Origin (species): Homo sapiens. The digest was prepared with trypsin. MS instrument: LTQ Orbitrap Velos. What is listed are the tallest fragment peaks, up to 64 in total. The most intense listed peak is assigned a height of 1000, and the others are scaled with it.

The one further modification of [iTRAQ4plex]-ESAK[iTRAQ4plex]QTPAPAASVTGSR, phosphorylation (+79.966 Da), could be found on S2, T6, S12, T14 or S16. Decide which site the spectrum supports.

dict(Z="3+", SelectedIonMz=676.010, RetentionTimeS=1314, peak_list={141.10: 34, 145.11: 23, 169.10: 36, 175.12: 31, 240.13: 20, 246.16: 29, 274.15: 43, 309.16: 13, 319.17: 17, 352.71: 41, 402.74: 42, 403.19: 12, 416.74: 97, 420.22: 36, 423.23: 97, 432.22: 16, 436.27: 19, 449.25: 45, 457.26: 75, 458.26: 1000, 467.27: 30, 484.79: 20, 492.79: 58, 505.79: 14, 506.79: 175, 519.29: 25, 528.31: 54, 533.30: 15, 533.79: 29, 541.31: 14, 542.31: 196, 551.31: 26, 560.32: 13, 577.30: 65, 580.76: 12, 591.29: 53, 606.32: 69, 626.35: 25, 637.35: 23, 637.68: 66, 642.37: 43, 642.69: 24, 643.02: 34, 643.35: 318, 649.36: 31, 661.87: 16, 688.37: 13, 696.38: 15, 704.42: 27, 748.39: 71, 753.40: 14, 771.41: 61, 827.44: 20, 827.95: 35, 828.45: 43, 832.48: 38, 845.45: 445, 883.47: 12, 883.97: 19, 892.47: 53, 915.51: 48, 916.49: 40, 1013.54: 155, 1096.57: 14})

A modification at T6 accounts for b4²⁺ at 352.71, b5²⁺ at 416.74 and b5 at 832.48, whereas one at S2 does not. Fits T6, not S12: y9²⁺ at 423.23, y6 at 606.32 and y8 at 748.39. Placement on T6 fits y9²⁺ at 423.23, y6 at 606.32 and y8 at 748.39; placement on T14 does not. Result: site T6, [iTRAQ4plex]-ESAK[iTRAQ4plex]QT[Phospho]PAPAASVTGSR.

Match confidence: confident, 99%
Annotated peaks: PA-CO internal at 141.10, intact tag at 145.11, PA internal at 169.10, y1 at 175.12, APA internal at 240.13, a1 at 246.16, b1 at 274.15, y3 at 319.17, b4²⁺ at 352.71, y4-NH3 at 403.19, b5²⁺ at 416.74, y4 at 420.22, y9²⁺ at 423.23, b3 at 432.22, b6-H3PO4²⁺ at 458.26, b7-H3PO4²⁺ at 506.79, y5 at 519.29, b8-H3PO4²⁺ at 542.31, b8²⁺ at 591.29, y6 at 606.32, b10-H3PO4²⁺ at 626.35, prec-H3PO4³⁺ at 643.35, b11-H3PO4²⁺ at 661.87, b4 at 704.42, y8 at 748.39, y9-H2O at 827.44, y16-H3PO4²⁺ at 827.95, y16-H3PO4²⁺ M+1 at 828.45, b5 at 832.48, y9 at 845.45, b6-H3PO4 at 915.51, y10 at 916.49, y11 at 1013.54, y12-H3PO4 at 1096.57